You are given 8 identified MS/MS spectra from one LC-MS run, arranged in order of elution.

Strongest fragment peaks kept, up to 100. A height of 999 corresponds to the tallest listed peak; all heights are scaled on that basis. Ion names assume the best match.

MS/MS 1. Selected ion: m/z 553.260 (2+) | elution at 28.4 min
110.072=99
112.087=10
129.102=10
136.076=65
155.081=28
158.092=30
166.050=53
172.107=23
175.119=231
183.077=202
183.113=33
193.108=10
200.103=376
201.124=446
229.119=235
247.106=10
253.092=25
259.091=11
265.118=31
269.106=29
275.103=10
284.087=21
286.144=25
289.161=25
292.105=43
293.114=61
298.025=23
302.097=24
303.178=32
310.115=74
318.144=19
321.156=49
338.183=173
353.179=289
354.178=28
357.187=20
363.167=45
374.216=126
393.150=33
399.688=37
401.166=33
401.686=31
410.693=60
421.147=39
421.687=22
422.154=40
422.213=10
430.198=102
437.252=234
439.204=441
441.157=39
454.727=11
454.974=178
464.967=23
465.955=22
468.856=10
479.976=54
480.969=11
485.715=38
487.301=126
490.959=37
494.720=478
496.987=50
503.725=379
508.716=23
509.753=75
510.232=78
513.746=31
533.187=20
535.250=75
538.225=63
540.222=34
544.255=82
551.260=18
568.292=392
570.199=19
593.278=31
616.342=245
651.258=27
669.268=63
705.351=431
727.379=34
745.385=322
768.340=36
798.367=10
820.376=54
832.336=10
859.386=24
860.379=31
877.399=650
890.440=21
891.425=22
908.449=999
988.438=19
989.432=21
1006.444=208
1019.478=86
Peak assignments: 175.119 = y1 +R, 338.183 = y2 +Y, 437.252 = y3 +V, 568.292 = y4 +M, 705.351 = y5 +H, 353.179 = y5^2, 820.376 = y6 +N[+0.9840], 410.693 = y6^2, 877.399 = y7 +G, 439.204 = y7^2, 1006.444 = y8 +E, 503.725 = y8^2, 229.119 = b2 +VE, 286.144 = b3 +G, 401.166 = b4 +N[+0.9840], 538.225 = b5 +H, 669.268 = b6 +M, 768.340 = b7 +V, 158.092 = y1-NH3, 321.156 = y2-NH3, 551.260 = y4-NH3, 860.379 = y7-NH3, 988.438 = y8-H2O, 494.720 = y8-H2O^2, 651.258 = b6-H2O, 201.124 = a2, 510.232 = a5, 544.255 = precursor-H2O^2, 253.092 = internal N[+0.9840]H, 269.106 = internal HM, 284.087 = internal EGN[+0.9840]-H2O, 302.097 = internal EGN[+0.9840], 310.115 = internal GN[+0.9840]H, 441.157 = internal GN[+0.9840]HM, 110.072 = imm(H), 112.087 = imm(R-NH3), 136.076 = imm(Y)
Possible sequences:
1. VEGN[+0.9840]HMVYR 99%
Modified residues: deamidation on N4
Elemental formula: C47H72N14O15S
Species: Homo sapiens

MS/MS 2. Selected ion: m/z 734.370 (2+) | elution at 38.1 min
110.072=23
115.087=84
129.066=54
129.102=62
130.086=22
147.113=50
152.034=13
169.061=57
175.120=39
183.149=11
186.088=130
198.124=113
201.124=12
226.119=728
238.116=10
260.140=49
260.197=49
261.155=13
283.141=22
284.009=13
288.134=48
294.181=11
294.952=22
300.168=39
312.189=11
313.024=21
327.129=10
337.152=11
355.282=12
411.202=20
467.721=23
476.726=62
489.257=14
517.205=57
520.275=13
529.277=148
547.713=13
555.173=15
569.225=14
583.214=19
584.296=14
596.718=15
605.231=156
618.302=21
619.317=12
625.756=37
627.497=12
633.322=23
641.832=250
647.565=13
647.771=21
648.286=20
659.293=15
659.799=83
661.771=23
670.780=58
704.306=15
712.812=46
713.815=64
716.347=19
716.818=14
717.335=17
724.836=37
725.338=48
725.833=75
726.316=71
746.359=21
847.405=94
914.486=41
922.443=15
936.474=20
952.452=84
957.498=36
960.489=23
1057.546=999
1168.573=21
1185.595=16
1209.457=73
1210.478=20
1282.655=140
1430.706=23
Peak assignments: 175.120 = y1 +R, 489.257 = y3 +QW, 618.302 = y4 +E, 746.359 = y5 +Q, 847.405 = y6 +T, 960.489 = y7 +L, 1057.546 = y8 +P, 529.277 = y8^2, 1185.595 = y9 +Q, 1282.655 = y10 +P, 641.832 = y10^2, 186.088 = b2 +GQ, 283.141 = b3 +P, 411.202 = b4 +Q, 520.275 = y8-H2O^2, 1168.573 = y9-NH3, 584.296 = y9-H2O^2, 633.322 = y10-NH3^2, 169.061 = b2-NH3, 198.124 = internal QP-CO, 226.119 = internal QP
Possible sequences:
1. GQPQPLTQEQWR 99%
Modified residues: none
Elemental formula: C64H98N20O20
Species: Homo sapiens

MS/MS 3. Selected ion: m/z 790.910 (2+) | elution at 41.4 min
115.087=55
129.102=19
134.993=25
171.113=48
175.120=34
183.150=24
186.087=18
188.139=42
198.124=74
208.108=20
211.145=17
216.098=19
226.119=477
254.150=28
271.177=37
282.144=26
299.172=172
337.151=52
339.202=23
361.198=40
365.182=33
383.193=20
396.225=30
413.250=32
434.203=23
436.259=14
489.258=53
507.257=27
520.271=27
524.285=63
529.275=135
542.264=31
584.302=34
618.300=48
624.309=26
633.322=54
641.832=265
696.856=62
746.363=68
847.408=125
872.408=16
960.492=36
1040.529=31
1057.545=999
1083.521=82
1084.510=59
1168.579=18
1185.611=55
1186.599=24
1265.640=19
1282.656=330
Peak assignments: 175.120 = y1 +R, 361.198 = y2 +W, 489.258 = y3 +Q, 618.300 = y4 +E, 746.363 = y5 +Q, 847.408 = y6 +T, 960.492 = y7 +L, 1057.545 = y8 +P, 529.275 = y8^2, 1185.611 = y9 +Q, 1282.656 = y10 +P, 641.832 = y10^2, 171.113 = b2 +LG, 299.172 = b3 +Q, 396.225 = b4 +P, 524.285 = b5 +Q, 520.271 = y8-H2O^2, 1168.579 = y9-NH3, 584.302 = y9-H2O^2, 1265.640 = y10-NH3, 633.322 = y10-NH3^2, 696.856 = y11-H2O^2, 282.144 = b3-NH3, 507.257 = b5-NH3, 271.177 = a3, 183.150 = internal PL-CO, 186.087 = internal GQ, 198.124 = internal QP-CO, 211.145 = internal PL, 226.119 = internal QP, 339.202 = internal QPL, 436.259 = internal PQPL
Possible sequences:
1. LGQPQPLTQEQWR 90%
Modified residues: none
Elemental formula: C70H109N21O21
Species: Homo sapiens

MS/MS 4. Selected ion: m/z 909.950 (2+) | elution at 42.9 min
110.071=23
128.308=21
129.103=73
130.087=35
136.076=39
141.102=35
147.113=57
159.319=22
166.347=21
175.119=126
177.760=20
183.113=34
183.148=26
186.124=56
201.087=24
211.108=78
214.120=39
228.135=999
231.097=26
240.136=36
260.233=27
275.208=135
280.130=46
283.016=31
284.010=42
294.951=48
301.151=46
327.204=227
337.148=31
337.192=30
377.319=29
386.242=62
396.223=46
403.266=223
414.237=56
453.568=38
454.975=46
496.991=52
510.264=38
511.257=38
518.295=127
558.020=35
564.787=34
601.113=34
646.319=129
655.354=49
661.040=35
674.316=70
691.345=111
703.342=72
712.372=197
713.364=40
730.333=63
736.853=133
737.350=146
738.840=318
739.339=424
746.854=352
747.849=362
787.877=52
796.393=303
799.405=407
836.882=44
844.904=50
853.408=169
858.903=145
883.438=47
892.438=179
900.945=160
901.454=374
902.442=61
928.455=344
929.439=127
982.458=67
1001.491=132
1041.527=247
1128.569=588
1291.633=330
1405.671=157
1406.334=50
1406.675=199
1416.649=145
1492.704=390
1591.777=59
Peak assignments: 147.113 = y1 +K, 275.208 = y2 +K, 403.266 = y3 +Q, 518.295 = y4 +D, 655.354 = y5 +H, 712.372 = y6 +G, 799.405 = y7 +S, 928.455 = y8 +E, 1041.527 = y9 +L, 1128.569 = y10 +S, 564.787 = y10^2, 1291.633 = y11 +Y, 646.319 = y11^2, 1405.671 = y12 +N, 703.342 = y12^2, 1492.704 = y13 +S, 746.854 = y13^2, 1591.777 = y14 +V, 796.393 = y14^2, 853.408 = y15^2 +N, 228.135 = b2 +IN, 327.204 = b3 +V, 414.237 = b4 +S, 691.345 = b6 +NY, 1416.649 = b13, 129.103 = y1-H2O, 130.087 = y1-NH3, 386.242 = y3-NH3, 787.877 = y14-NH3^2, 844.904 = y15-NH3^2, 211.108 = b2-NH3, 396.223 = b4-H2O, 510.264 = b5-H2O, 511.257 = b5-NH3, 674.316 = b6-NH3, 900.945 = precursor-H2O^2, 901.454 = precursor-NH3^2, 186.124 = internal NV-CO, 214.120 = internal NV, 301.151 = internal NVS, 110.071 = imm(H), 136.076 = imm(Y), 1406.675 = y12+i
Possible sequences:
1. INVSNYSLESGHDQKK 90%
Modified residues: none
Elemental formula: C77H123N23O28
Species: Homo sapiens

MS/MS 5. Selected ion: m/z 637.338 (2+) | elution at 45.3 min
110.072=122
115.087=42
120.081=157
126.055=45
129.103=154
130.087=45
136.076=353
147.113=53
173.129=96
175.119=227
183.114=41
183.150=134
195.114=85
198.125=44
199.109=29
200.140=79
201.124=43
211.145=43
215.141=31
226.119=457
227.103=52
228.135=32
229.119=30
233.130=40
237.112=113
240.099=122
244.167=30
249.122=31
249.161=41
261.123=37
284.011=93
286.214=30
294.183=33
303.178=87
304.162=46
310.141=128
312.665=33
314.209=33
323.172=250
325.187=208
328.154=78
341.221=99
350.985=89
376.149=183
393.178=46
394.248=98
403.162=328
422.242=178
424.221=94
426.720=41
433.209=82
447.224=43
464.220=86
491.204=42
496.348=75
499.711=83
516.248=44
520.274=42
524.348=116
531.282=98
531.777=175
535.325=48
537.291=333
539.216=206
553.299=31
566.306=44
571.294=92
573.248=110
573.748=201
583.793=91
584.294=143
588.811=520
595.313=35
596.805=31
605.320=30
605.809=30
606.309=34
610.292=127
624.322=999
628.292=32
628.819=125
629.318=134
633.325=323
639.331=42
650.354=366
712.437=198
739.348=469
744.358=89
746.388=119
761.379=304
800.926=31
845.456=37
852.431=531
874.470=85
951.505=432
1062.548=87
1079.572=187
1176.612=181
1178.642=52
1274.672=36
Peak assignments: 175.119 = y1 +R, 303.178 = y2 +Q, 537.291 = y4 +PH, 624.322 = y5 +S, 312.665 = y5^2, 739.348 = y6 +D, 852.431 = y7 +L, 426.720 = y7^2, 951.505 = y8 +V, 1079.572 = y9 +Q, 1176.612 = y10 +P, 588.811 = y10^2, 195.114 = b2 +PP, 323.172 = b3 +Q, 422.242 = b4 +V, 535.325 = b5 +L, 650.354 = b6 +D, 606.309 = y5-H2O, 531.282 = y9-H2O^2, 531.777 = y9-NH3^2, 633.325 = b6-NH3, 394.248 = a4, 628.819 = precursor-NH3^2, 198.125 = internal PQ-CO, 200.140 = internal QV-CO, 201.124 = internal LD-CO, 226.119 = internal PQ, 228.135 = internal QV, 229.119 = internal LD, 325.187 = internal PQV, 341.221 = internal QVL, 553.299 = internal PQVLD, 110.072 = imm(H), 629.318 = precursor-NH3^2+i
Possible sequences:
1. PPQVLDSPHQR 99%
Modified residues: none
Elemental formula: C55H88N18O17
Species: Homo sapiens

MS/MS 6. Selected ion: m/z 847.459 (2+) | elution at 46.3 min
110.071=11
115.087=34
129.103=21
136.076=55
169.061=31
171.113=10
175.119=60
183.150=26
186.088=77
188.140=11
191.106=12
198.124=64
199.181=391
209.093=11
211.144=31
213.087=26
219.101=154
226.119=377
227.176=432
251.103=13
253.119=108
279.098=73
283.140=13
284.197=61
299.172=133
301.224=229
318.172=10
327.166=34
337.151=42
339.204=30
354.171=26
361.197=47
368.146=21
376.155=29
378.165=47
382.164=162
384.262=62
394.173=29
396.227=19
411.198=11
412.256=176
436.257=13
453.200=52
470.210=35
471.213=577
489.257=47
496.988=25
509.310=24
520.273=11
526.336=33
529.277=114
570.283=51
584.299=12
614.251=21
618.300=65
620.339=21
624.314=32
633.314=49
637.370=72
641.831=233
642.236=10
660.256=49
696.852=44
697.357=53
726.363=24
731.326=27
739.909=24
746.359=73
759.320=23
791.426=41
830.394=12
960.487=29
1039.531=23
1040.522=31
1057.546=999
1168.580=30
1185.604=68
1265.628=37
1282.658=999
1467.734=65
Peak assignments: 175.119 = y1 +R, 361.197 = y2 +W, 489.257 = y3 +Q, 618.300 = y4 +E, 746.359 = y5 +Q, 960.487 = y7 +LT, 1057.546 = y8 +P, 529.277 = y8^2, 1185.604 = y9 +Q, 1282.658 = y10 +P, 641.831 = y10^2, 1467.734 = y12 +GQ, 227.176 = b2 +LL, 284.197 = b3 +G, 412.256 = b4 +Q, 509.310 = b5 +P, 637.370 = b6 +Q, 1039.531 = y8-H2O, 1040.522 = y8-NH3, 520.273 = y8-H2O^2, 1168.580 = y9-NH3, 584.299 = y9-H2O^2, 1265.628 = y10-NH3, 633.314 = y10-NH3^2, 696.852 = y11-H2O^2, 620.339 = b6-NH3, 199.181 = a2, 384.262 = a4, 171.113 = internal LG, 183.150 = internal PL-CO, 186.088 = internal GQ, 198.124 = internal QP-CO, 211.144 = internal PL, 226.119 = internal QP, 283.140 = internal GQP, 299.172 = internal LGQ, 339.204 = internal QPL, 396.227 = internal LGQP, 411.198 = internal GQPQ, 436.257 = internal PQPL, 697.357 = internal PLTQEQ
Possible sequences:
1. LLGQPQPLTQEQWR 99%
Modified residues: none
Elemental formula: C76H120N22O22
Species: Homo sapiens

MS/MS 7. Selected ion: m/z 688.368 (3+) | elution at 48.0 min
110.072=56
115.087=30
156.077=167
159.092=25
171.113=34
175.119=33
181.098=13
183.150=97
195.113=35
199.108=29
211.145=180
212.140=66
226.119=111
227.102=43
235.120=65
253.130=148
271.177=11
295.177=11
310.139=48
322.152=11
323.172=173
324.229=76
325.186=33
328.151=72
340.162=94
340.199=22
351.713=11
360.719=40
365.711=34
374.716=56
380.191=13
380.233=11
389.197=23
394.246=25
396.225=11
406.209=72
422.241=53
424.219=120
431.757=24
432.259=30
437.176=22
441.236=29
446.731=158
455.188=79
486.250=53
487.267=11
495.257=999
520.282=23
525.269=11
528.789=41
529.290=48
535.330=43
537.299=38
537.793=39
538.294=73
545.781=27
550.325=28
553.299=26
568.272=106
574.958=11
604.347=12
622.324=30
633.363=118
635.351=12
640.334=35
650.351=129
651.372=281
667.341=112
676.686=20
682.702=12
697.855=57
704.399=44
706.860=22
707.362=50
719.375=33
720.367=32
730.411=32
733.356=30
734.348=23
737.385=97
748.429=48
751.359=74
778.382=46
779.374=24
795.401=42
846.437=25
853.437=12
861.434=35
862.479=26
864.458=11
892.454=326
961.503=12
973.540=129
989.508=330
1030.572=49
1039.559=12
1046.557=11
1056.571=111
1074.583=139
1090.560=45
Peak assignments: 156.077 = y1 +H, 253.130 = y2 +P, 340.162 = y3 +S, 455.188 = y4 +D, 568.272 = y5 +L, 667.341 = y6 +V, 795.401 = y7 +Q, 892.454 = y8 +P, 446.731 = y8^2, 989.508 = y9 +P, 495.257 = y9^2, 1090.560 = y10 +T, 545.781 = y10^2, 706.860 = y13^2 +PPQ, 211.145 = b2 +IP, 324.229 = b3 +I, 550.325 = b5 +PE, 651.372 = b6 +T, 748.429 = b7 +P, 973.540 = b9 +PQ, 1074.583 = b10 +T, 235.120 = y2-H2O, 322.152 = y3-H2O, 437.176 = y4-H2O, 778.382 = y7-NH3, 389.197 = y7-H2O^2, 486.250 = y9-H2O^2, 697.855 = y13-H2O^2, 861.434 = y16-H2O^2, 633.363 = b6-H2O, 730.411 = b7-H2O, 1056.571 = b10-H2O, 183.150 = a2, 171.113 = internal TP-CO, 181.098 = internal TP-H2O, 195.113 = internal PP, 199.108 = internal TP, 226.119 = internal PQ, 227.102 = internal PE, 310.139 = internal PET-H2O, 323.172 = internal PPQ, 325.186 = internal PQV, 328.151 = internal PET, 422.241 = internal PPQV, 424.219 = internal TPPQ, 441.236 = internal IPET, 553.299 = internal PQVLD, 640.334 = internal PQVLDS, 650.351 = internal PPQVLD, 110.072 = imm(H)
Possible sequences:
1. IPIPETPPQTPPQVLDSPH 99%
Modified residues: none
Elemental formula: C94H147N23O29
Species: Homo sapiens

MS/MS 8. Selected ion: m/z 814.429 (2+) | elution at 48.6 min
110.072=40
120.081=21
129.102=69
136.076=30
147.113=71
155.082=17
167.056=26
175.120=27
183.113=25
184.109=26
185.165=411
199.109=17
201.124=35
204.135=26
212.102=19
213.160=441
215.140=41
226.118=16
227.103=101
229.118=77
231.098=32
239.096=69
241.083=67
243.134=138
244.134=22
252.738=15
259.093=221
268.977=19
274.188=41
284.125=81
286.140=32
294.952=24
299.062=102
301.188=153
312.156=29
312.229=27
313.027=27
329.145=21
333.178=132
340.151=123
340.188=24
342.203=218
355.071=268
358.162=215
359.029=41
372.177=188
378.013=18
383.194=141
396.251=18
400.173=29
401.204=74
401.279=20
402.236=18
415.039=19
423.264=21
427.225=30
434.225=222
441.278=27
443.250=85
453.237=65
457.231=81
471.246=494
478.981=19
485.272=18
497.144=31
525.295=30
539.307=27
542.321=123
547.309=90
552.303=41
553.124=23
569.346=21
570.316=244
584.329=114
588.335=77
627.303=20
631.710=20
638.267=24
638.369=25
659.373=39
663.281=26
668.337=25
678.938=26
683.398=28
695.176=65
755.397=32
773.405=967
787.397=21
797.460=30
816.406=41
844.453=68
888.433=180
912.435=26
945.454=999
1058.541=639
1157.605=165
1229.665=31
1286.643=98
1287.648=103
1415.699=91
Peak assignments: 147.113 = y1 +K, 333.178 = y3 +GE, 434.225 = y4 +T, 547.309 = y5 +L, 773.405 = y7 +PE, 888.433 = y8 +D, 945.454 = y9 +G, 1058.541 = y10 +L, 1157.605 = y11 +V, 1286.643 = y12 +E, 1415.699 = y13 +E, 213.160 = b2 +VL, 342.203 = b3 +E, 471.246 = b4 +E, 570.316 = b5 +V, 683.398 = b6 +L, 129.102 = y1-H2O, 755.397 = y7-H2O, 453.237 = b4-H2O, 552.303 = b5-H2O, 185.165 = a2, 443.250 = a4, 542.321 = a5, 199.109 = internal PE-CO, 201.124 = internal EV-CO, 215.140 = internal LT, 227.103 = internal PE, 229.118 = internal EV, 231.098 = internal EE-CO, 241.083 = internal EE-H2O, 243.134 = internal LE, 259.093 = internal EE, 286.140 = internal LGD, 340.151 = internal EEV-H2O, 340.188 = internal PEL, 358.162 = internal EEV, 372.177 = internal LEE, 383.194 = internal LGDP, 401.204 = internal ELTG, 627.303 = internal PELTGE, 1287.648 = y12+i
Possible sequences:
1. VLEEVLGDPELTGEK 99%
Modified residues: none
Elemental formula: C71H118N16O27
Species: Homo sapiens

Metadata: Origin (species): Homo sapiens. Fragmentation by HCD.